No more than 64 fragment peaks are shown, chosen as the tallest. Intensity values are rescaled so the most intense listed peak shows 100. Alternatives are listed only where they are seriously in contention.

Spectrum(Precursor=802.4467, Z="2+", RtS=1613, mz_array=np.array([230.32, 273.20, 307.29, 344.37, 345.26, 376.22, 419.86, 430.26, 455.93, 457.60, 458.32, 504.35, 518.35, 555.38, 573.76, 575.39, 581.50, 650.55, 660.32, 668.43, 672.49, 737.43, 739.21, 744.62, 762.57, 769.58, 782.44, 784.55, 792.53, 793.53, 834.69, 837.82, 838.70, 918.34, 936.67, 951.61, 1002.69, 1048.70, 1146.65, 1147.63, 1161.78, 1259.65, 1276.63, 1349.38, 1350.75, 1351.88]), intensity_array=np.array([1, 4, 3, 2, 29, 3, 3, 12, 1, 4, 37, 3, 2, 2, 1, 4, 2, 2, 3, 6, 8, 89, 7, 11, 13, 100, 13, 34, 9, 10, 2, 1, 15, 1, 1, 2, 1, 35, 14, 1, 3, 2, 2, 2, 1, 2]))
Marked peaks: 376.22 (y(1) +K[TMT6plex]) | 504.35 (y(2) +Q) | 575.39 (y(3) +A) | 672.49 (y(4) +P) | 769.58 (y(5) +P) | 1146.65 (y(8) +PLS[Phospho]) | 1259.65 (y(9) +I) | 345.26 (b(1) +[TMT6plex]-D) | 458.32 (b(2) +I) | 555.38 (b(3) +P) | 668.43 (b(4) +L) | 838.70 (y(6)-H3PO4) | 419.86 (y(6)-H3PO4++) | 951.61 (y(7)-H3PO4) | 1048.70 (y(8)-H3PO4) | 1161.78 (y(9)-H3PO4) | 581.50 (y(9)-H3PO4++) | 650.55 (b(4)-H2O) | 737.43 (b(5)-H3PO4) | 1002.69 (b(8)-H3PO4) | 430.26 (a(2)) | 793.53 (parent-H2O++) | 1147.63 (y(8) isotope)
Candidate: [TMT6plex]-DIPLS[Phospho]PPAQK[TMT6plex]
Estimated confidence: very strong
Mods: a TMT 6/10/11-plex tag on the N-terminus, phosphorylation on S5 and a TMT 6/10/11-plex tag on K10
Calculated mass: 1602.8788 Da
Share of listed intensity explained: 77%
Backbone bonds with an ion: 9 of 9

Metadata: The sample originates from Homo sapiens. The study asks which protein expression and phosphorylation changes follow microtubule depolymerization by vincristine in G1-phase primary acute lymphoblastic leukemia cells. Elutriated G1 cells were treated with vehicle or vincristine for 12 h, with or without palbociclib pretreatment to block death induction, in biological triplicate and measured by TMT-multiplexed phosphoproteomics and total proteomics. Experimental condition: strain: ALL-5 primary acute lymphoblastic leukemia cells; material: cells (G1 phase, elutriated); health: acute lymphoblastic leukemia; medium: Iscove's Modified Dulbecco's Medium with supplements; extract: phosphopeptide enriched (TiO2 and Fe-NTA). Proteins were proteolysed with trypsin. The instrument in this experiment was Orbitrap Fusion Lumos. Fragment m/z values are accurate only to about 0.5.